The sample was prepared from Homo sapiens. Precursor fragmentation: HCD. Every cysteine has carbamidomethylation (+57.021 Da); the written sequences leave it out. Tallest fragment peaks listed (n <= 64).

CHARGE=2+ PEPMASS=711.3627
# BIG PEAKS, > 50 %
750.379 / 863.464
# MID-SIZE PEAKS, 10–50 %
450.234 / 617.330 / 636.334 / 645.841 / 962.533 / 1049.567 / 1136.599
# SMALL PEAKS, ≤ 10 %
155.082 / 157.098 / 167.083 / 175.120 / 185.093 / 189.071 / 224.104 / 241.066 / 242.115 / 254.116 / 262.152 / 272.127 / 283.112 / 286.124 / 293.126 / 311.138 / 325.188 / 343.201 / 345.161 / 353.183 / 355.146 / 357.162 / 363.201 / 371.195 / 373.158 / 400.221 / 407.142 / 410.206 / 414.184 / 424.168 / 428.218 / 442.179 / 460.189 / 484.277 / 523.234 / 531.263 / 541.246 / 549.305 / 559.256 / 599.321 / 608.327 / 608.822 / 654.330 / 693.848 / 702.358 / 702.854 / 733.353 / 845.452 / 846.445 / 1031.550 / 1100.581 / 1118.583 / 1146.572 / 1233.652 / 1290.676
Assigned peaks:
175.120  y1 +R
262.152  y2 +S
363.201  y3 +T
450.234  y4 +S
549.305  y5 +V
636.334  y6 +S
750.379  y7 +N
863.464  y8 +I
962.533  y9 +V
1049.567  y10 +S
1136.599  y11 +S
1233.652  y12 +P
617.330  y12²⁺
1290.676  y13 +G
645.841  y13²⁺
189.071  b2 +MG
286.124  b3 +P
373.158  b4 +S
460.189  b5 +S
559.256  b6 +V
733.353  y7-NH3
845.452  y8-H2O
846.445  y8-NH3
1031.550  y10-H2O
1118.583  y11-H2O
608.327  y12-H2O²⁺
608.822  y12-NH3²⁺
355.146  b4-H2O
442.179  b5-H2O
541.246  b6-H2O
654.330  b7-H2O
345.161  a4
531.263  a6
702.358  p-H2O²⁺
702.854  p-NH3²⁺
155.082  int(GP)
157.098  int(PS-CO)
167.083  int(PS-H2O)
185.093  int(PS)
224.104  int(GPS-H2O)
242.115  int(GPS)
254.116  int(PSS-H2O)
272.127  int(PSS)
371.195  int(PSSV)
484.277  int(PSSVI)
Proposed sequence: MGPSSVINSVSTSR (prob. 0.99)
Modified residues: none
Theoretical neutral mass: 1420.6980 Da
Error: +9.0 ppm
Matched intensity: 90%
Precursor neutral mass: 1420.711 Da